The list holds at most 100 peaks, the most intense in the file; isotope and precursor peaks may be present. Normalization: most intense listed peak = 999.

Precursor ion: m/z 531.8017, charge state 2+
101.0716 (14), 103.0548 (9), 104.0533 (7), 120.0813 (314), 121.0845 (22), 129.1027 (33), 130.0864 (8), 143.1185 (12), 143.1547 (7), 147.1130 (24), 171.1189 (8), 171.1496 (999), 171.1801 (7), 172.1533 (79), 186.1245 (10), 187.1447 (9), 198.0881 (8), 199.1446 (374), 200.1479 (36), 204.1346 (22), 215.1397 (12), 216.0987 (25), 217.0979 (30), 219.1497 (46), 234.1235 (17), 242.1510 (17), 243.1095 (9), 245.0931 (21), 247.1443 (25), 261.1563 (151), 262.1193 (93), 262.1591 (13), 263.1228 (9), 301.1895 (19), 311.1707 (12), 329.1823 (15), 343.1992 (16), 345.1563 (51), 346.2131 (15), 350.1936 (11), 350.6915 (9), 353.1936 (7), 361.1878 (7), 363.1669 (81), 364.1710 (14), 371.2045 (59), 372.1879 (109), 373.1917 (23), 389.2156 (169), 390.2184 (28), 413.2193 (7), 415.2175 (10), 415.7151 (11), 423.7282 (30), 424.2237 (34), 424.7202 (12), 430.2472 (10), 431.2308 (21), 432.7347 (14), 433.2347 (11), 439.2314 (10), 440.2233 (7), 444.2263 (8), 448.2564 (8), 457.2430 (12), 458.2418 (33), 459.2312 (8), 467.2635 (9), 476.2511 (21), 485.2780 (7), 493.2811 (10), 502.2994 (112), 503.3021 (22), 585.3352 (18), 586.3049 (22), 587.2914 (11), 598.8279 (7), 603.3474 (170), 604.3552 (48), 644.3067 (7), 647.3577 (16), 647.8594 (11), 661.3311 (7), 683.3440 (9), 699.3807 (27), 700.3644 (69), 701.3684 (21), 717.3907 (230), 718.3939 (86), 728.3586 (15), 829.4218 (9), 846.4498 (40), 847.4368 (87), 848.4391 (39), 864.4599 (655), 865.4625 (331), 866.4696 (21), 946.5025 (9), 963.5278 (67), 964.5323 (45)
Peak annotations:
147.1130	y1 +K
204.1346	y2 +G
261.1563	y3 +G
389.2156	y4 +Q
502.2994	y5 +L
603.3474	y6 +T
717.3907	y7 +N
864.4599	y8 +F
432.7347	y8^2+
963.5278	y9 +V
199.1446	b2 +VV
346.2131	b3 +F
129.1027	y1-18
130.0864	y1-17
186.1245	y2-18
371.2045	y4-18
372.1879	y4-17
485.2780	y5-17
585.3352	y6-18
699.3807	y7-18
700.3644	y7-17
350.1936	y7-18^2+
846.4498	y8-18
847.4368	y8-17
423.7282	y8-18^2+
424.2237	y8-17^2+
946.5025	y9-17
171.1496	a2
187.1447	internal TL-28
198.0881	internal NT-18
215.1397	internal TL
216.0987	internal NT
219.1497	internal VF-28
234.1235	internal FN-28
242.1510	internal LQ
243.1095	internal QGG
247.1443	internal VF
262.1193	internal FN
311.1707	internal NTL-18
329.1823	internal NTL
343.1992	internal TLQ
345.1563	internal FNT-18
361.1878	internal VFN
363.1669	internal FNT
457.2430	internal NTLQ
476.2511	internal FNTL
101.0716	imm Q
120.0813	imm F
121.0845	imm F 13C
172.1533	a2 13C
200.1479	b2 13C
262.1591	y3 13C
263.1228	internal FN 13C
364.1710	internal FNT 13C
373.1917	y4-17 13C
390.2184	y4 13C
433.2347	y8^2+ 13C
503.3021	y5 13C
604.3552	y6 13C
701.3684	y7-17 13C
718.3939	y7 13C
848.4391	y8-17 13C
865.4625	y8 13C
866.4696	y8 13C2
964.5323	y9 13C
Best hit: VVFNTLQGGK 99%
Modified residues: none; Calculated monoisotopic mass: 1061.5869 Da; Precursor error: +1.8 ppm; Intensity explained: 93%; Cleavages seen: 9 of 9; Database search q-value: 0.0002; Protein: Galectin-4 (LGALS4, P56470); Species: Homo sapiens

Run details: Sample organism: Homo sapiens. Conditions of this sample: strain: SNU-16; material: cells; health: stomach cancer; fraction: fraction 6. The proteins had been digested by trypsin. The instrument was Q Exactive, and the fragmentation method was HCD.